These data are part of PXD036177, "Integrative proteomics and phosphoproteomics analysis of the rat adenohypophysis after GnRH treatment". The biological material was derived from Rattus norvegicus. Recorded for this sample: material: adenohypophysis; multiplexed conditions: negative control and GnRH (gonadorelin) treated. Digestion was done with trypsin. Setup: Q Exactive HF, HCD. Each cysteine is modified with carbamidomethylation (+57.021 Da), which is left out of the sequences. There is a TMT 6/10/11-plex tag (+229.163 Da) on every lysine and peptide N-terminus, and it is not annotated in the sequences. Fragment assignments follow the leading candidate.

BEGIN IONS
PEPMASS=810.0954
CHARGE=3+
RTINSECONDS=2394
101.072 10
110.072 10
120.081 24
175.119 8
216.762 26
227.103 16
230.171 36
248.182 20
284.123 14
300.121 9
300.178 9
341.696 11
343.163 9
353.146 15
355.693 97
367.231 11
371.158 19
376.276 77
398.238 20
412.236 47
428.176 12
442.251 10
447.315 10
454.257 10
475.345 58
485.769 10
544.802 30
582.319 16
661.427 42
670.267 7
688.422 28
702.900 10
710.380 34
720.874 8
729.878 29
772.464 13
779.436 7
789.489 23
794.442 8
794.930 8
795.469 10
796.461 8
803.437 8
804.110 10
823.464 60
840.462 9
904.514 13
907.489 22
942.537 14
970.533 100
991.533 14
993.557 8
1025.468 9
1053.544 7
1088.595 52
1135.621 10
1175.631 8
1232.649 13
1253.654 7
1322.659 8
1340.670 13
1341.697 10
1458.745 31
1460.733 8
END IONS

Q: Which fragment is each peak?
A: immonium Q 101.07; immonium H 110.07; immonium F 120.08; internal PE 227.10; whole tag 230.17; internal PEG 284.12; internal PSD 300.12; b4(2+) 355.69; b1 367.23; internal PEGS 371.16; y1 376.28; b5(2+) 412.24; internal PSDQ 428.18; b2 454.26; y2 475.35; b6(2+) 485.77; y7(2+) 544.80; b3 582.32; y3 661.43; b4 710.38; y11-H2O(2+) 720.87; y11(2+) 729.88; y4-NH3 772.46; y4 789.49; a5 795.47; b5 823.46; y5 904.51; a6 942.54; b6 970.53; y6 991.53; y7 1088.60; y8 1175.63; y9 1232.65; b9 1253.65; b10-H2O 1322.66; b10 1340.67; y11 1458.75

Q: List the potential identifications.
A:
* HSQQLFPEGSPSDQWVK | 99%

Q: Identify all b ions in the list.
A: b1, b2, b3, b4, b5, b6, b9 and b10.

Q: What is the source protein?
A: Decapping mRNA 2 (Dcp2, A0A096MK19), residues 275 to 291 (shared; other genes: 1).

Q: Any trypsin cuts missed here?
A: None.

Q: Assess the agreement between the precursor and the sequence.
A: The calculated m/z comes out at 810.0936, for an error of +2.3 ppm.